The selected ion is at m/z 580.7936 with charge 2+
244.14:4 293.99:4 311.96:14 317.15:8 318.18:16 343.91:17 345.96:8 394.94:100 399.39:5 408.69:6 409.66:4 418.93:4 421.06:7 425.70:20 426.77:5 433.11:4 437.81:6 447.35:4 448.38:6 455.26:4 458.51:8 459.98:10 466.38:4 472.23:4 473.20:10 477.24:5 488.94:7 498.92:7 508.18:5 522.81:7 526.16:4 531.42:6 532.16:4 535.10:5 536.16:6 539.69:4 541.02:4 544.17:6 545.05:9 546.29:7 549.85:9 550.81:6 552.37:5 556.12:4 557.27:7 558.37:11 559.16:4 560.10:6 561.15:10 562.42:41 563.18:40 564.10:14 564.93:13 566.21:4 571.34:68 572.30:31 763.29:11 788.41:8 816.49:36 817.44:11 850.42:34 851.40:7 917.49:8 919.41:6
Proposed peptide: TSTDAVIGGDPK, weak, 45% or none of these, weak, 55%
Precursor neutral mass: 1159.573 Da
Explained peaks:
- 244.14: y2
- 455.26: y5-H2O
- 473.20: y5
- 557.27: b6-H2O
- 571.34: precursor-H2O++
- 917.49: b10

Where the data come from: Digestion enzyme: trypsin. The fragmentation method was CID. Fragment m/z values are accurate only to about 0.5.